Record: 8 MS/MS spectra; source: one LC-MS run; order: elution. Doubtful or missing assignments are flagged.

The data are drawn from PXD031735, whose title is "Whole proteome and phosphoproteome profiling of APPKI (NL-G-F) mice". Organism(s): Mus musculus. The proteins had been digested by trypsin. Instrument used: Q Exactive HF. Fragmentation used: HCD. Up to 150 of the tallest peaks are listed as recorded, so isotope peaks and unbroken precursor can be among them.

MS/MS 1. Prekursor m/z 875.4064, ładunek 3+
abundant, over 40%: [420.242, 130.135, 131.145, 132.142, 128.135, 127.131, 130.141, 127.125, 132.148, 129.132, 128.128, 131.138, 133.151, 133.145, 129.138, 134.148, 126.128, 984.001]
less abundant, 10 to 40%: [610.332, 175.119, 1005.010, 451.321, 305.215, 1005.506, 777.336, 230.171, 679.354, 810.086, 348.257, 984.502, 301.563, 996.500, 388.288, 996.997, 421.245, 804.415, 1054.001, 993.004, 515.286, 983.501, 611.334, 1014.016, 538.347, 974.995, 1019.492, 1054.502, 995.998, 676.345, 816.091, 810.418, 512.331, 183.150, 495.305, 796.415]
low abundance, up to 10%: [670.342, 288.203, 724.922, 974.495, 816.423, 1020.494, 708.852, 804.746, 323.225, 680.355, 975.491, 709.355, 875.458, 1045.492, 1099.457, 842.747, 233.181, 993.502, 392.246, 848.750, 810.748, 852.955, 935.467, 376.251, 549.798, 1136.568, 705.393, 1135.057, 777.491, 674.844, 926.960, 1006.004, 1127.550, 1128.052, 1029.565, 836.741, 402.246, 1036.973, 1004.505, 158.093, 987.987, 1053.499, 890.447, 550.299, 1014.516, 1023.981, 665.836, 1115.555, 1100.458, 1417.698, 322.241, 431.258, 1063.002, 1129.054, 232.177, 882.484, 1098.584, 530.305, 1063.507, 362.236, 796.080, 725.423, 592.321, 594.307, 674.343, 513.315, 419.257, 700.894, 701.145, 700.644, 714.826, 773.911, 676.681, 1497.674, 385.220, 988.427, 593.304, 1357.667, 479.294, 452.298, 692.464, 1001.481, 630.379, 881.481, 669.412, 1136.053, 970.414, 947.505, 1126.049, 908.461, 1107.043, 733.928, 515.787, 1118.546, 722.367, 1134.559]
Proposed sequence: [+304.2071]-DPLGARDS[+79.9663]PGRES[+79.9663]QYQNLR picked at isotope +1 (98%)
Explained intensity: 63%; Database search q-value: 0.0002; From protein: IQ motif and SEC7 domain-containing protein 2 (Iqsec2, Q5DU25); Observed mass: 2623.197 Da (M+1 peak)
Fragment matches:
126.128,tag reporter
127.125,tag reporter
127.131,tag reporter
128.128,tag reporter
128.135,tag reporter
129.132,tag reporter
129.138,tag reporter
130.135,tag reporter
130.141,tag reporter
131.138,tag reporter
131.145,tag reporter
132.142,tag reporter
132.148,tag reporter
133.145,tag reporter
133.151,tag reporter
134.148,tag reporter
158.093,y1-NH3
175.119,y1
288.203,y2
305.215,whole tag
385.220,y3-NH3
392.246,a1
402.246,y3
420.242,b1
421.245,b1 iso1
495.305,internal-PLGAR
515.286,b7 2+
515.787,b7 2+ iso1
530.305,y4
549.798,b8-H3PO4 2+
550.299,b8-H3PO4 2+ iso1
610.332,internal-PLGARD
611.334,internal-PLGARD iso1
630.379,b3
676.345,y5-NH3
890.447,y7-H3PO4
970.414,y7-H2O
988.427,y7
1019.492,y8-H3PO4
1020.494,y8-H3PO4 iso1
1029.565,b7
1053.499,y18-H3PO4 2+
1054.001,y18-H3PO4 2+ iso1
1054.502,y18-H3PO4 2+ iso2
1098.584,b8-H3PO4
1099.457,y8-H2O
1100.458,y8-H2O iso1

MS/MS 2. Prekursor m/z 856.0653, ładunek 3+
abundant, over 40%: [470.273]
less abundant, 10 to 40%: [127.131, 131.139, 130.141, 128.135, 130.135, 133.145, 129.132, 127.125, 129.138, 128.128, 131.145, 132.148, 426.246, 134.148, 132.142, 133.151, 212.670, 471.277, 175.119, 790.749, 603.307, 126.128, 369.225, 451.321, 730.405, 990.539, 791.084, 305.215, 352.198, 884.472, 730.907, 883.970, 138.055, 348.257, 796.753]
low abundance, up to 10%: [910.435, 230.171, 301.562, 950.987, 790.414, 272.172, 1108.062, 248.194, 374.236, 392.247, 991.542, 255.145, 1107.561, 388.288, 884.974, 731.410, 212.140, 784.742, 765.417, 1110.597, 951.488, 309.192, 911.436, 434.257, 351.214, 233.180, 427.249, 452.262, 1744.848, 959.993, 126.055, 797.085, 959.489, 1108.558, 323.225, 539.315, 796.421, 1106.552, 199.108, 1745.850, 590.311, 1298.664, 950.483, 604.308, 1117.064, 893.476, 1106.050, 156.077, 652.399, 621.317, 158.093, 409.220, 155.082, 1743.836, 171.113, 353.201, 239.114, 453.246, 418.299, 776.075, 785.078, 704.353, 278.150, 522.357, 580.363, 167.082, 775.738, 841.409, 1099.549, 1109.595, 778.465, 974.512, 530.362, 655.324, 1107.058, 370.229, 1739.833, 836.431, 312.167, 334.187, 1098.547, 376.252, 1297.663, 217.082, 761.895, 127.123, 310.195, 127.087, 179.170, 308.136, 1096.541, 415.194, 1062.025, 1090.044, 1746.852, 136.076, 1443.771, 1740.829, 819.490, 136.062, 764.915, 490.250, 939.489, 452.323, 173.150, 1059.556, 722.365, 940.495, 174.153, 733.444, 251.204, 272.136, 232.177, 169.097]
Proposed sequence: [+304.2071]-S[+79.9663]GGDTHS[+79.9663]PPRGLGPSIDTPPR picked at isotope +1 (55%); or [+304.2071]-SGGDT[+79.9663]HS[+79.9663]PPRGLGPSIDTPPR picked at isotope +1 (45%)
From protein: SLIT-ROBO Rho GTPase-activating protein 3 (Srgap3, Q812A2); Observed mass: 2565.174 Da (M+1 peak)
Fragment matches (top candidate):
126.128,tag reporter
127.123,tag reporter
127.125,tag reporter
127.131,tag reporter
128.128,tag reporter
128.135,tag reporter
129.132,tag reporter
129.138,tag reporter
130.135,tag reporter
130.141,tag reporter
131.139,tag reporter
131.145,tag reporter
132.142,tag reporter
132.148,tag reporter
133.145,tag reporter
133.151,tag reporter
134.148,tag reporter
158.093,y1-NH3
175.119,y1
255.145,y2-NH3
272.172,y2
305.215,whole tag
351.214,y3-H2O
352.198,y3-NH3
353.201,y3-NH3 iso1
369.225,y3
370.229,y3 iso1
452.262,y4-H2O
453.246,y4-NH3
470.273,y4
471.277,y4 iso1
603.307,b4-H3PO4
604.308,b4-H3PO4 iso1
704.353,b5-H3PO4
730.405,y14 2+
730.907,y14 2+ iso1
731.410,y14 2+ iso2
764.915,y15-H3PO4 2+
765.417,y15-H3PO4 2+ iso1
841.409,b6-H3PO4
883.970,y17-H3PO4 2+
884.472,y17-H3PO4 2+ iso1
884.974,y17-H3PO4 2+ iso2
939.489,y9
940.495,y9 iso1
1109.595,y11
1110.597,y11 iso1

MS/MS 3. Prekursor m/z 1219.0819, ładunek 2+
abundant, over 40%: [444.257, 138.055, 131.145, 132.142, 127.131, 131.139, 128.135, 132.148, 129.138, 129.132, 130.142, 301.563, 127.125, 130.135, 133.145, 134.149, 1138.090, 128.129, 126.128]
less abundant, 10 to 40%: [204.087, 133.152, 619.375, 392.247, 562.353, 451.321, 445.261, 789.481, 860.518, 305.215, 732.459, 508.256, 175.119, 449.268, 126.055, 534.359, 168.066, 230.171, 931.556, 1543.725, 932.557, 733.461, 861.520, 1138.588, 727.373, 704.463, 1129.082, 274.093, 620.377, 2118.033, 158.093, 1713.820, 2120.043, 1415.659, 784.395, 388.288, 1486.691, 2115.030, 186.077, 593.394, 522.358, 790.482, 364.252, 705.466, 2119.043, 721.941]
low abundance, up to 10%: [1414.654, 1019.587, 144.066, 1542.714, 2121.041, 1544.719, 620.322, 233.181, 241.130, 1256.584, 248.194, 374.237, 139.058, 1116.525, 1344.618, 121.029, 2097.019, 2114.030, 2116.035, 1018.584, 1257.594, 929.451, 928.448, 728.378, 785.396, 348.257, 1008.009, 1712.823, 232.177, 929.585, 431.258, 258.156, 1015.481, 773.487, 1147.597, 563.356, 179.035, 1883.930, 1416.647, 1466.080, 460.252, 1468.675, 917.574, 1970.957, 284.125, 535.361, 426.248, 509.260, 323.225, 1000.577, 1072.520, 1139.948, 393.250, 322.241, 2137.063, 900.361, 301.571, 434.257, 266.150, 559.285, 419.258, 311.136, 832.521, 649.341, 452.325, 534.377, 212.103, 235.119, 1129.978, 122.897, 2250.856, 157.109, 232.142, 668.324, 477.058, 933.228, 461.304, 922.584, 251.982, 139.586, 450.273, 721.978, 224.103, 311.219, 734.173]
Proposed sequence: [+304.2071]-SGLGLGAASAS[+79.9663]TSGSGPADSVM[+15.9949]R picked at isotope +1 (45%); or [+304.2071]-SGLGLGAASAST[+79.9663]SGSGPADSVM[+15.9949]R picked at isotope +1 (20%); or [+304.2071]-SGLGLGAASASTS[+79.9663]GSGPADSVM[+15.9949]R picked at isotope +1 (15%); or [+304.2071]-SGLGLGAASASTSGS[+79.9663]GPADSVM[+15.9949]R picked at isotope +1 (15%)
From protein: Microtubule-associated protein 6 (Map6, Q7TSJ2); Observed mass: 2436.149 Da (M+1 peak)
Fragment matches (top candidate):
126.128,tag reporter
127.125,tag reporter
127.131,tag reporter
128.129,tag reporter
128.135,tag reporter
129.132,tag reporter
129.138,tag reporter
130.135,tag reporter
130.142,tag reporter
131.139,tag reporter
131.145,tag reporter
132.142,tag reporter
132.148,tag reporter
133.145,tag reporter
133.152,tag reporter
134.149,tag reporter
157.109,y1-H2O
158.093,y1-NH3
175.119,y1
258.156,y2-CH4SO
284.125,internal-PAD
305.215,whole tag
364.252,a1
392.247,b1
393.250,b1 iso1
431.258,b2-H2O
444.257,y4-CH4SO
445.261,y4-CH4SO iso1
449.268,b2
450.273,b2 iso1
508.256,y4
509.260,y4 iso1
534.359,a3
535.361,a3 iso1
559.285,y5-CH4SO
562.353,b3
563.356,b3 iso1
619.375,b4
620.377,b4 iso1
704.463,a5
705.466,a5 iso1
727.373,y7-CH4SO
728.378,y7-CH4SO iso1
732.459,b5
733.461,b5 iso1
784.395,y8-CH4SO
785.396,y8-CH4SO iso1
789.481,b6
790.482,b6 iso1
832.521,a7
860.518,b7
861.520,b7 iso1
928.448,y10-CH4SO
929.451,y10-CH4SO iso1
931.556,b8
932.557,b8 iso1
1000.577,b9-H2O
1015.481,y11-CH4SO
1018.584,b9
1019.587,b9 iso1
1116.525,y12-CH4SO

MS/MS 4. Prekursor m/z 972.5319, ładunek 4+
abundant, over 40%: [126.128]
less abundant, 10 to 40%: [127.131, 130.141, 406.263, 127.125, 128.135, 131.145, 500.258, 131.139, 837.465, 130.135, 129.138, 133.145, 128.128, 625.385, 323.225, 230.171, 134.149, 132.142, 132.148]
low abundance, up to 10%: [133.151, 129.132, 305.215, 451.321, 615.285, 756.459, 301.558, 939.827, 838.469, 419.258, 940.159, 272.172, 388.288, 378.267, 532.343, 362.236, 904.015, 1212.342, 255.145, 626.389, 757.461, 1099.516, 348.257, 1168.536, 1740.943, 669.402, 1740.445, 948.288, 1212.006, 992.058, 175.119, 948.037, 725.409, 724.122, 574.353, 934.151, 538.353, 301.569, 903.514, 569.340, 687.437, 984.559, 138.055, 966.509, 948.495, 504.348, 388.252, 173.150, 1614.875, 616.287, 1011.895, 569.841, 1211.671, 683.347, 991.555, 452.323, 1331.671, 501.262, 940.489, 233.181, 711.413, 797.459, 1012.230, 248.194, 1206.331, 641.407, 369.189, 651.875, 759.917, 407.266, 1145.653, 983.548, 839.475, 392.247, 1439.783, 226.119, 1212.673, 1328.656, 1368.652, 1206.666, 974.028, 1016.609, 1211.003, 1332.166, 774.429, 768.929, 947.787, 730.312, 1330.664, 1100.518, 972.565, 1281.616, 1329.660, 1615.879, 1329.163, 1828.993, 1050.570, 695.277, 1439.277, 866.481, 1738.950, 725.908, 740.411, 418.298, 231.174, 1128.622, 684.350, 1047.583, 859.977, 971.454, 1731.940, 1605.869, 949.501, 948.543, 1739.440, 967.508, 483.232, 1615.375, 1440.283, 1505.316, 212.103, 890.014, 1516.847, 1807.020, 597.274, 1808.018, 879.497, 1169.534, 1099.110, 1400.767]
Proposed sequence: [+304.2071]-TPALS[+79.9663]PQRPLTTQQPQSGTLK[+304.2071]EPDSSK[+304.2071] picked at isotope +2 (99%)
Explained intensity: 63%; From protein: Synapsin-2 (Syn2, Q64332); Observed mass: 3886.098 Da (M+2 peak)
Fragment matches:
126.128,tag reporter
127.125,tag reporter
127.131,tag reporter
128.128,tag reporter
128.135,tag reporter
129.132,tag reporter
129.138,tag reporter
130.135,tag reporter
130.141,tag reporter
131.139,tag reporter
131.145,tag reporter
132.142,tag reporter
132.148,tag reporter
133.145,tag reporter
133.151,tag reporter
134.149,tag reporter
305.215,whole tag
378.267,a1
406.263,b1
407.266,b1 iso1
451.321,y1
452.323,y1 iso1
538.353,y2
569.340,b8-H3PO4 2+
569.841,b8-H3PO4 2+ iso1
574.353,b3
625.385,y3
626.389,y3 iso1
687.437,b4
740.411,y4
774.429,internal-K[+304.2071]EPD
837.465,y5
838.469,y5 iso1
839.475,y5 iso2
903.514,b14-H3PO4 2+
904.015,b14-H3PO4 2+ iso1
948.495,y6-H2O
949.501,y6-H2O iso1
966.509,y6
967.508,y6 iso1
991.555,y13 2+
992.058,y13 2+ iso1

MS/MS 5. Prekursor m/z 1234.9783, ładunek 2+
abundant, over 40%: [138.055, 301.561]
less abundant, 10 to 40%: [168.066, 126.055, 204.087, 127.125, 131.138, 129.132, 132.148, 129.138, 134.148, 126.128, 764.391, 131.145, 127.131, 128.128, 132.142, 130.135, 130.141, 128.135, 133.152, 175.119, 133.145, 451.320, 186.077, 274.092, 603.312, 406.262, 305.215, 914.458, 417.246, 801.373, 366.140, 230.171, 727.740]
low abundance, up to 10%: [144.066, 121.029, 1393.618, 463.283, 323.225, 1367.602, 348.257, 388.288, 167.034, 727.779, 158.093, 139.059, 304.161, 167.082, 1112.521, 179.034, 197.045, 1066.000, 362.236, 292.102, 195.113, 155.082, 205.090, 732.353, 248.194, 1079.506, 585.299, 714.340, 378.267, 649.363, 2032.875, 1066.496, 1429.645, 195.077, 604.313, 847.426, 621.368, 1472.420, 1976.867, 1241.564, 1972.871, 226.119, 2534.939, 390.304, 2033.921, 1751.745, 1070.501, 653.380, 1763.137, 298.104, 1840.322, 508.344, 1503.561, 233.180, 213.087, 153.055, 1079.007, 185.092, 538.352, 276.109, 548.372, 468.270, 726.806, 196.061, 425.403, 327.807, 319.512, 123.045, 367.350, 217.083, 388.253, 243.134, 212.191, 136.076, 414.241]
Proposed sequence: [+304.2071]-TGWDT[+79.9663]S[+79.9663]ESELS[+79.9663]EGELER (45%); or [+304.2071]-TGWDT[+79.9663]SES[+79.9663]ELS[+79.9663]EGELER (40%); or [+304.2071]-TGWDTS[+79.9663]ES[+79.9663]ELS[+79.9663]EGELER (15%)
From protein: Pre-mRNA-processing factor 40 homolog B (Prpf40b, Q80W14); Observed mass: 2467.942 Da
Fragment matches (top candidate):
126.128,tag reporter
127.125,tag reporter
127.131,tag reporter
128.128,tag reporter
128.135,tag reporter
129.132,tag reporter
129.138,tag reporter
130.135,tag reporter
130.141,tag reporter
131.138,tag reporter
131.145,tag reporter
132.142,tag reporter
132.148,tag reporter
133.145,tag reporter
133.152,tag reporter
134.148,tag reporter
158.093,y1-NH3
175.119,y1
304.161,y2
305.215,whole tag
378.267,a1
406.262,b1
417.246,y3
463.283,b2
585.299,y5-H2O
603.312,y5
604.313,y5 iso1
621.368,a3
649.363,b3
714.340,y6-H2O
732.353,y6
764.391,b4
801.373,y7-H3PO4
847.426,b5-H3PO4
914.458,y8-H3PO4

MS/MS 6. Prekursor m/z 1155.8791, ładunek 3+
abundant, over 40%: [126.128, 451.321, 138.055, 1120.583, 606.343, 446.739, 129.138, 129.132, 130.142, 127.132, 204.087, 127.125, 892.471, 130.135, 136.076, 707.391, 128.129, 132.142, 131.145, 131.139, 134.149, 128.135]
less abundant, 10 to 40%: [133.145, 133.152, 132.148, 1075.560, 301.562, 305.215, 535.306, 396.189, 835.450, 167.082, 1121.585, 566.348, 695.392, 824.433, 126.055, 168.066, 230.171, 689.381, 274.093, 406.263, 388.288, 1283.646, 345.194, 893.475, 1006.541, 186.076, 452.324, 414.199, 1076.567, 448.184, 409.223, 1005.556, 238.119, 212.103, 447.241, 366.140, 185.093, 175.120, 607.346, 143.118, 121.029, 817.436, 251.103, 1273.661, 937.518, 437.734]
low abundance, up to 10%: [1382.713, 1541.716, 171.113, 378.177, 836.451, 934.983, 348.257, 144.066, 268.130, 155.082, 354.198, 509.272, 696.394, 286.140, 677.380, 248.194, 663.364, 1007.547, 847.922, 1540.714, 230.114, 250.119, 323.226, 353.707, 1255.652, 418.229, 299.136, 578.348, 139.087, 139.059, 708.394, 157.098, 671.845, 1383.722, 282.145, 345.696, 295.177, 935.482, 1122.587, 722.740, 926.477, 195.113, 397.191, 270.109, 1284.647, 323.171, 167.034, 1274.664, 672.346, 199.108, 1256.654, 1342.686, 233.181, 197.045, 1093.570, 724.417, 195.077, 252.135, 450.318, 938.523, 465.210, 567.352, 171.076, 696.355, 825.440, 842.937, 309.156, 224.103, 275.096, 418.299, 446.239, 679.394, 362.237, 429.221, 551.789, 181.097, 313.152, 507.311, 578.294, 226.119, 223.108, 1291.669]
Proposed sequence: [+304.2071]-TEATQGLDYVPSAGTIS[+79.9663]PTSS[+79.9663]LEEDK[+304.2071] picked at isotope +1 (60%); or [+304.2071]-TEATQGLDYVPSAGTISPT[+79.9663]SS[+79.9663]LEEDK[+304.2071] picked at isotope +1 (10%); or [+304.2071]-TEATQGLDYVPSAGT[+79.9663]ISPTSS[+79.9663]LEEDK[+304.2071] picked at isotope +1 (5%); or [+304.2071]-TEATQGLDYVPS[+79.9663]AGTISPTSS[+79.9663]LEEDK[+304.2071] picked at isotope +1 (5%)
From protein: Microtubule-associated protein 1A (Map1a, Q9QYR6); Observed mass: 3464.615 Da (M+1 peak)
Fragment matches (top candidate):
126.128,tag reporter
127.125,tag reporter
127.132,tag reporter
128.129,tag reporter
128.135,tag reporter
129.132,tag reporter
129.138,tag reporter
130.135,tag reporter
130.142,tag reporter
131.139,tag reporter
131.145,tag reporter
132.142,tag reporter
132.148,tag reporter
133.145,tag reporter
133.152,tag reporter
134.149,tag reporter
136.076,immonium Y
212.103,internal-AGT-H2O
230.114,internal-AGT
286.140,internal-GLD
305.215,whole tag
313.152,internal-PSAG
406.263,b1
414.199,internal-QGLD
451.321,y1
452.324,y1 iso1
507.311,a2
535.306,b2
566.348,y2
567.352,y2 iso1
578.348,a3
606.343,b3
607.346,b3 iso1
677.380,y3-H2O
679.394,a4
689.381,b4-H2O
695.392,y3
696.394,y3 iso1
707.391,b4
708.394,b4 iso1
817.436,b5-H2O
824.433,y4
825.440,y4 iso1
835.450,b5
836.451,b5 iso1
892.471,b6
893.475,b6 iso1
937.518,y5
938.523,y5 iso1
1005.556,b7
1006.541,y6-H3PO4
1007.547,y6-H3PO4 iso1
1093.570,y7-H3PO4
1120.583,b8
1121.585,b8 iso1
1122.587,b8 iso2
1255.652,a9
1256.654,a9 iso1
1283.646,b9
1284.647,b9 iso1
1291.669,y9-H3PO4
1382.713,b10
1383.722,b10 iso1

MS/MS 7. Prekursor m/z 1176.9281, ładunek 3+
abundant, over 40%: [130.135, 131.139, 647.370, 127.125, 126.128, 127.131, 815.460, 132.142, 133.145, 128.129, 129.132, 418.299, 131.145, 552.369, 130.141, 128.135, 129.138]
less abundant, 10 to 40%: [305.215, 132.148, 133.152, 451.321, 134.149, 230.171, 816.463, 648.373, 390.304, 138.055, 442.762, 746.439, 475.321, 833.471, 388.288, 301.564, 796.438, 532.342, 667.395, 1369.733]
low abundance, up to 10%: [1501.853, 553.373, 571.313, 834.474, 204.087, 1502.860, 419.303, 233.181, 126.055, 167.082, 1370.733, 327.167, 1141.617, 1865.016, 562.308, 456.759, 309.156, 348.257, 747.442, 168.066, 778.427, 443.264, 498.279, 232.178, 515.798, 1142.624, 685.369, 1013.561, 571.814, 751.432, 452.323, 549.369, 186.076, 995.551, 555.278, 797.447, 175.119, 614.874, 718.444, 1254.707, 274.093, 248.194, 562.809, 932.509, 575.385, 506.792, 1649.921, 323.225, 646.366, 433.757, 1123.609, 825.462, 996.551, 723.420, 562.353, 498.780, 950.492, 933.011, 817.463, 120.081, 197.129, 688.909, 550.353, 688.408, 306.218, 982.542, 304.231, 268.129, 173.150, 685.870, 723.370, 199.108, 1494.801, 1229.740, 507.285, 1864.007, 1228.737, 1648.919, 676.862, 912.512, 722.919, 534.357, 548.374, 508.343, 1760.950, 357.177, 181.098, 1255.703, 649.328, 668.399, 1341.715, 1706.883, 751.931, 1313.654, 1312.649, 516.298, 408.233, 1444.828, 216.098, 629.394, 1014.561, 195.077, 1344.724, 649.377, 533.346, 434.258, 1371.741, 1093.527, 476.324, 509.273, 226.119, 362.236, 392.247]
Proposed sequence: [+304.2071]-LGGDVS[+79.9663]PTQIDVSQFGS[+79.9663]FK[+304.2071]EDTK[+304.2071] picked at isotope +1 (80%); or [+304.2071]-LGGDVSPT[+79.9663]QIDVSQFGS[+79.9663]FK[+304.2071]EDTK[+304.2071] picked at isotope +1 (15%)
From protein: Microtubule-associated protein 1B (Map1b, P14873); Observed mass: 3527.762 Da (M+1 peak)
Fragment matches (top candidate):
120.081,immonium F
126.128,tag reporter
127.125,tag reporter
127.131,tag reporter
128.129,tag reporter
128.135,tag reporter
129.132,tag reporter
129.138,tag reporter
130.135,tag reporter
130.141,tag reporter
131.139,tag reporter
131.145,tag reporter
132.142,tag reporter
132.148,tag reporter
133.145,tag reporter
133.152,tag reporter
134.149,tag reporter
181.098,internal-PT-H2O
199.108,internal-PT
216.098,internal-SQ
305.215,whole tag
306.218,whole tag iso1
309.156,internal-PTQ-H2O
327.167,internal-PTQ
357.177,internal-QID
390.304,a1
418.299,b1
419.303,b1 iso1
451.321,y1
452.323,y1 iso1
475.321,b2
476.324,b2 iso1
532.342,b3
533.346,b3 iso1
534.357,y2-H2O
552.369,y2
553.373,y2 iso1
555.278,internal-PTQID
562.353,internal-K[+304.2071]E
614.874,y5 2+
647.370,b4
648.373,b4 iso1
649.377,b4 iso2
667.395,y3
668.399,y3 iso1
688.408,y6 2+
688.909,y6 2+ iso1
718.444,a5
722.919,y7-H3PO4 2+
723.420,y7-H3PO4 2+ iso1
746.439,b5
747.442,b5 iso1
751.432,y8-H3PO4 2+
751.931,y8-H3PO4 2+ iso1
778.427,y4-H2O
796.438,y4
797.447,y4 iso1
815.460,b6-H3PO4
816.463,b6-H3PO4 iso1
817.463,b6-H3PO4 iso2
912.512,b7-H3PO4
932.509,y11-H3PO4 2+
933.011,y11-H3PO4 2+ iso1
1013.561,b8-H3PO4
1014.561,b8-H3PO4 iso1
1093.527,b8-H2O
1141.617,b9-H3PO4
1142.624,b9-H3PO4 iso1
1228.737,y5
1229.740,y5 iso1
1254.707,b10-H3PO4
1255.703,b10-H3PO4 iso1
1369.733,b11-H3PO4
1370.733,b11-H3PO4 iso1
1371.741,b11-H3PO4 iso2
1444.828,y7-H3PO4
1501.853,y8-H3PO4
1502.860,y8-H3PO4 iso1
1648.919,y9-H3PO4
1649.921,y9-H3PO4 iso1
1864.007,y11-H3PO4
1865.016,y11-H3PO4 iso1

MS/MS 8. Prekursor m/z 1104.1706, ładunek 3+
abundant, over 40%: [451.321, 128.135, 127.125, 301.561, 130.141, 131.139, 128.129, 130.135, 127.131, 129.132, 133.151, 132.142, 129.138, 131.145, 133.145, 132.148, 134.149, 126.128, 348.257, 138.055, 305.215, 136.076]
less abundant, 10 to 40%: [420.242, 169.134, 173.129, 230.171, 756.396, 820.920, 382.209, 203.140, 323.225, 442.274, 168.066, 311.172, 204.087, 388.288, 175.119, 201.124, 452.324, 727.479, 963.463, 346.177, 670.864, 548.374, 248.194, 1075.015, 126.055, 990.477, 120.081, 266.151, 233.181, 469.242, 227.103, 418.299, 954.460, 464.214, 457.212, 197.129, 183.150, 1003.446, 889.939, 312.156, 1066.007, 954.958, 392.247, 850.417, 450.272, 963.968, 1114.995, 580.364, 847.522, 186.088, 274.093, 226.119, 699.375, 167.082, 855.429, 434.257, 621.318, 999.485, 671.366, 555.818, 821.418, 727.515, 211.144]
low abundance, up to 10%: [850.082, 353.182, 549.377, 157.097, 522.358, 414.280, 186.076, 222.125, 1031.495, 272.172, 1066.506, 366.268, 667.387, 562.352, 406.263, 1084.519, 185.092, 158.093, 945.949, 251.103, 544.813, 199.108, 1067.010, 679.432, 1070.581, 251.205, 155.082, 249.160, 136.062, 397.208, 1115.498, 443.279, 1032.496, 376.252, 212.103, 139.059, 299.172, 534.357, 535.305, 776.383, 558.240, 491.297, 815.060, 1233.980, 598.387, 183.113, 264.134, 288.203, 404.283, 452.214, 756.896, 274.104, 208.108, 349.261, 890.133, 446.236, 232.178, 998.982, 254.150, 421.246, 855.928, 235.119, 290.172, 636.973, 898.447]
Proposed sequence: [+304.2071]-DK[+304.2071]EETEGNES[+79.9663]SEATS[+79.9663]PVNAIYSLA picked at isotope +1 (50%); or [+304.2071]-DK[+304.2071]EETEGNES[+79.9663]S[+79.9663]EATSPVNAIYSLA picked at isotope +1 (10%); or [+304.2071]-DK[+304.2071]EETEGNES[+79.9663]SEATSPVNAIYS[+79.9663]LA picked at isotope +1 (10%); or [+304.2071]-DK[+304.2071]EETEGNESS[+79.9663]EATS[+79.9663]PVNAIYSLA picked at isotope +1 (5%)
Observed mass: 3309.490 Da (M+1 peak)
Fragment matches (top candidate):
126.128,tag reporter
127.125,tag reporter
127.131,tag reporter
128.129,tag reporter
128.135,tag reporter
129.132,tag reporter
129.138,tag reporter
130.135,tag reporter
130.141,tag reporter
131.139,tag reporter
131.145,tag reporter
132.142,tag reporter
132.148,tag reporter
133.145,tag reporter
133.151,tag reporter
134.149,tag reporter
136.076,immonium Y
203.140,y2
290.172,y3
305.215,whole tag
392.247,a1
420.242,b1
421.246,b1 iso1
491.297,b3 2+
555.818,b4 2+
670.864,b6 2+
671.366,b6 2+ iso1
699.375,b7 2+
756.396,b8 2+
756.896,b8 2+ iso1
820.920,b9 2+
821.418,b9 2+ iso1
855.429,b10-H3PO4 2+
855.928,b10-H3PO4 2+ iso1
963.463,b12-H3PO4 2+
963.968,b12-H3PO4 2+ iso1
998.982,b13-H3PO4 2+
999.485,b13-H3PO4 2+ iso1
1003.446,b12-H2O 2+